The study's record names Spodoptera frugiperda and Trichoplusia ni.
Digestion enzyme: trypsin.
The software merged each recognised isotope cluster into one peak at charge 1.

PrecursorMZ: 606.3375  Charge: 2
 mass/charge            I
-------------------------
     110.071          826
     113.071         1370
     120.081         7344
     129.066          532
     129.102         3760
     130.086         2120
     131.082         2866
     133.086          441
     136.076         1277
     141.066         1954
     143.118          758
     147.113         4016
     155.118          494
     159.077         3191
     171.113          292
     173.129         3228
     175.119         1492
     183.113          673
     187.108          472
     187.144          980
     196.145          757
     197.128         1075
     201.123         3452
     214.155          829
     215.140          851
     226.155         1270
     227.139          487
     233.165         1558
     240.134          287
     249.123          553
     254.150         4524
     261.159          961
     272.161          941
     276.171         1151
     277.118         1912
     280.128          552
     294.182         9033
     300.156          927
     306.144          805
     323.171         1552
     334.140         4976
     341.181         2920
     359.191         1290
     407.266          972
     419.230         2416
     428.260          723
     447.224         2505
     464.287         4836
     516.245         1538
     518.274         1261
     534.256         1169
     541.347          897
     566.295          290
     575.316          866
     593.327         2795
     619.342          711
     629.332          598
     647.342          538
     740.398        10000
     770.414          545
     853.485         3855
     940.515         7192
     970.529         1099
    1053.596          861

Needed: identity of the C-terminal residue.
Lysine, i.e. K.

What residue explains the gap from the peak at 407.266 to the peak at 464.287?
The observed gap, 57.021, agrees with the residue mass of glycine (G), 57.021.

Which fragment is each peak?
Imm-F = 120.081; y1-H2O = 129.102; y1-NH3 = 130.086; a2 = 131.082; b2-H2O = 141.066; GI-CO internal = 143.118; y1 = 147.113; b2 = 159.077; GI internal = 171.113; LS-CO internal = 173.129; LS-H2O internal = 183.113; TL-CO internal = 187.144; TL-H2O internal = 197.128; LS internal = 201.123; TL internal = 215.140; IF-CO internal = 233.165; FE-CO internal = 249.123; b3-H2O = 254.150; IF internal = 261.159; b3 = 272.161; y2-H2O = 276.171; FE internal = 277.118; y2 = 294.182; EGI internal = 300.156; FEG internal = 334.140; b4-H2O = 341.181; b4 = 359.191; y3 = 407.266; IFEG internal = 447.224; y4 = 464.287; y5-H2O = 575.316; y5 = 593.327; b6 = 619.342; y6 = 740.398; y7 = 853.485; y8 = 940.515; y9 = 1053.596

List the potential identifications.
GTLSIFEGIFK
Estimated probability: 99%

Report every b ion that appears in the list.
b2, b3, b4 and b6.

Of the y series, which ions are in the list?
y1, y2, y3, y4, y5, y6, y7, y8 and y9.

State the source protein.
Optineurin isoform X1 (LOC118266174, A0A9R0DP73, Spodoptera frugiperda), residues 478 to 488 (shared; other genes: 1).